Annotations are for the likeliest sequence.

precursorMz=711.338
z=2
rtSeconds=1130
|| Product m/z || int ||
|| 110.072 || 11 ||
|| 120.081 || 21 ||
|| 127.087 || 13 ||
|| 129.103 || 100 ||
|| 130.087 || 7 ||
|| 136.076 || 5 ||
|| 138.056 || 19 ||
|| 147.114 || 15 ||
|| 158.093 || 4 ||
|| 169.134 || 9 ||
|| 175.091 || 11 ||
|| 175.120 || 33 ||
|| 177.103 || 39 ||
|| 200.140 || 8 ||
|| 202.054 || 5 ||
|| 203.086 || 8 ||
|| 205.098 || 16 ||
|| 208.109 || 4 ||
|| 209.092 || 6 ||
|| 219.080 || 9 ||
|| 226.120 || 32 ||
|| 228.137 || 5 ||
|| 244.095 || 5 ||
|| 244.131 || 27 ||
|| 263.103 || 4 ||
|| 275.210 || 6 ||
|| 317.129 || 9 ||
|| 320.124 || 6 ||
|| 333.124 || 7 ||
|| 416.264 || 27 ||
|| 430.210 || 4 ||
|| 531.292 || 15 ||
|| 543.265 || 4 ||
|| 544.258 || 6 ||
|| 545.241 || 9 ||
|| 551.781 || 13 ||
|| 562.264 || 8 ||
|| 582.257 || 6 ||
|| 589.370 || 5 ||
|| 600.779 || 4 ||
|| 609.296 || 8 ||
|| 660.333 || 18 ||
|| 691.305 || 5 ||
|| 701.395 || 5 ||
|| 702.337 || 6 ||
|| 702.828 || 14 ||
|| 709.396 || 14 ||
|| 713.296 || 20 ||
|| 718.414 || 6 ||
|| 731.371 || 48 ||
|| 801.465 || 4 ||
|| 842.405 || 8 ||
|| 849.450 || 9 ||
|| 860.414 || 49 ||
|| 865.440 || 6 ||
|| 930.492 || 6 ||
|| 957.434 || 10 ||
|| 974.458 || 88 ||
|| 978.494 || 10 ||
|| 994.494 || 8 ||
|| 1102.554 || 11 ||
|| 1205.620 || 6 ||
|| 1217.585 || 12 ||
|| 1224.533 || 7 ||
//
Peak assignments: 175.12 -> y1 +R, 416.26 -> y3 +QI, 531.29 -> y4 +D, 660.33 -> y5 +E, 731.37 -> y6 +A, 860.41 -> y7 +E, 974.46 -> y8 +N, 1102.55 -> y9 +K, 551.78 -> y9 2+, 1217.59 -> y10 +D, 609.30 -> y10 2+, 205.10 -> b2 +GF, 320.12 -> b3 +D, 562.26 -> b5 +KN, 691.31 -> b6 +E, 158.09 -> y1-NH3, 842.41 -> y7-H2O, 957.43 -> y8-NH3, 543.27 -> y9-NH3 2+, 600.78 -> y10-NH3 2+, 430.21 -> b4-H2O, 544.26 -> b5-H2O, 545.24 -> b5-NH3, 177.10 -> a2, 702.34 -> parent-H2O 2+, 702.83 -> parent-NH3 2+, 244.10 -> int NE, 244.13 -> int DK, 263.10 -> int FD, 120.08 -> immonium F
Peptide candidates: {"GFDKNEAEDQIR": "99%"}
PTMs: none | Chemical formula: C59H92N18O23 | Backbone bonds with an ion: 9 of 11 | Precursor neutral mass: 1420.661 Da | Order not fixed by the main ion series: G1-F2, Q10-I11

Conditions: Cleaved with trypsin. Fragmentation mode: HCD.